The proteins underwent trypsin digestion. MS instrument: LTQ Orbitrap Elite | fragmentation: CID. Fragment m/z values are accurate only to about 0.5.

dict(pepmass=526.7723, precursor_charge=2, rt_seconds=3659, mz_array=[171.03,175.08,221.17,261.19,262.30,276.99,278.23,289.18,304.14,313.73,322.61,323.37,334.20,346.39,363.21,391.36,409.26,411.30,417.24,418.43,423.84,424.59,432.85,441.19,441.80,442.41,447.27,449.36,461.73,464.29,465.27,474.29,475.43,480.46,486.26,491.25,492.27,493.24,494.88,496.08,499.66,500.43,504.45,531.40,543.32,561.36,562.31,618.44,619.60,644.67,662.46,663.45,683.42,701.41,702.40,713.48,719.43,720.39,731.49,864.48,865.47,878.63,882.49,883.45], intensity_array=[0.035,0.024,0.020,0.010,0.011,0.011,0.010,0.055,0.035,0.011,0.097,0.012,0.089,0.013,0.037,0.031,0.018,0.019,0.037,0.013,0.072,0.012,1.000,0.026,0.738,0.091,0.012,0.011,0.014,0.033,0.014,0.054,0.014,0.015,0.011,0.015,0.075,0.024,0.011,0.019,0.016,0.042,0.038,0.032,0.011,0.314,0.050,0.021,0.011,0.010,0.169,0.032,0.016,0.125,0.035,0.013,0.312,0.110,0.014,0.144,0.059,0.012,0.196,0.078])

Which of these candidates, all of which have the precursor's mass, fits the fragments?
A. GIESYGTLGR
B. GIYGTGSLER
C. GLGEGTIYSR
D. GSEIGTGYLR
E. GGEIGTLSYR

B = GIYGTGSLER.

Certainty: 99%
Fragment ions: 175.08 y1, 304.14 y2, 417.24 y3, 504.45 y4, 561.36 y5, 662.46 y6, 719.43 y7, 882.49 y8, 441.80 y8^2, 171.03 b2, 334.20 b3, 391.36 b4, 492.27 b5, 701.41 y7-18, 864.48 y8-18, 432.85 y8-18^2, 474.29 b5-18, 531.40 b6-18, 618.44 b7-18, 363.21 a4, 464.29 a5, 418.43 y3 M+1, 475.43 b5-18 M+1, 493.24 b5 M+1, 562.31 y5 M+1, 619.60 b7-18 M+1, 663.45 y6 M+1, 720.39 y7 M+1, 883.45 y8 M+1